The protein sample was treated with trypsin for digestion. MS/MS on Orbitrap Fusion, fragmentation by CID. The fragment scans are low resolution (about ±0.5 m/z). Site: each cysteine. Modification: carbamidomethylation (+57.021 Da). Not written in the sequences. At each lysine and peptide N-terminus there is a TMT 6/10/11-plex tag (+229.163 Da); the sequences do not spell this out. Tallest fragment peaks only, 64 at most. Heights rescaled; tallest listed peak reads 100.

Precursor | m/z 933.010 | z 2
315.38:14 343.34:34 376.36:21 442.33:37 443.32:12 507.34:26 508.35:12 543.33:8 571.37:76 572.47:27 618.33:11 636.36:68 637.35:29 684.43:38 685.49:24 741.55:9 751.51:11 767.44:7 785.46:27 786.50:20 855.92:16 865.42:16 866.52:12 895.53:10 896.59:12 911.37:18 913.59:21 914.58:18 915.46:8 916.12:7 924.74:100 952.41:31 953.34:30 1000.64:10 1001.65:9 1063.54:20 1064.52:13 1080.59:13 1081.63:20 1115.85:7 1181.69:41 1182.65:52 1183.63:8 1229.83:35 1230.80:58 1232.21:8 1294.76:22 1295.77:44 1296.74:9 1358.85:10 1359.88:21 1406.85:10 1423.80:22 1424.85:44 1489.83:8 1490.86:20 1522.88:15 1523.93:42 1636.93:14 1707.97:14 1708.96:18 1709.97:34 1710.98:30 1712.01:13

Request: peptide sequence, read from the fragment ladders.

Precursor m/z 933.010 at 2+ works out to 1864.005 Da neutral mass.

y ladder, read from the C-terminal end, beginning with water plus a proton (19.018):
y1 376.36: +357.34 = K(+229.16)
y2 507.34: +130.98 = M
y3 636.36: +129.02 = E
y4 751.51: +115.15 = D
y5 865.42: +113.91 = N
y6 952.41: +86.99 = S
y7 1080.59: +128.18 = Q
y8 1181.69: +101.10 = T
y9 1294.76: +113.07 = L/I
y10 1423.80: +129.04 = E
y11 1522.88: +99.08 = V
Spacing between the final y ion and MH+: 342.13 = L/I with the terminal +229.16

The b ions, taken from the N-terminus, build up from a proton (1.007):
b1 343.34: +342.33 = L/I with the terminal +229.16
b2 442.33: +98.99 = V
b3 571.37: +129.04 = E
b4 684.43: +113.06 = L/I
b5 785.46: +101.03 = T
b6 913.59: +128.13 = Q
b7 1000.64: +87.05 = S
b9 1229.83: +229.19 = a mass that would fit D + N, or Q + T
b10 1358.85: +129.02 = E
b11 1489.83: +130.98 = M
From the final b ion to the whole peptide (MH+ minus water): 357.17 = K(+229.16)

Answer: the peptide is LVELTQSNDEMK, with calculated mass 1864.002 Da. Caveat: nothing in these steps tells L from I.

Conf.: very strong
Ion assignments:
- 376.36: y1
- 507.34: y2
- 636.36: y3
- 751.51: y4
- 865.42: y5
- 952.41: y6
- 1080.59: y7
- 1181.69: y8
- 1294.76: y9
- 1423.80: y10
- 1522.88: y11
- 343.34: b1
- 442.33: b2
- 571.37: b3
- 684.43: b4
- 785.46: b5
- 913.59: b6
- 1000.64: b7
- 1229.83: b9
- 1358.85: b10
- 1489.83: b11
- 618.33: y3-H2O
- 1063.54: y7-NH3
- 767.44: b5-H2O
- 895.53: b6-H2O
- 896.59: b6-NH3
- 315.38: a1
- 543.33: a3
- 443.32: b2 iso1
- 508.35: y2 iso1
- 572.47: b3 iso1
- 637.35: y3 iso1
- 866.52: y5 iso1
- 1064.52: y7-NH3 iso1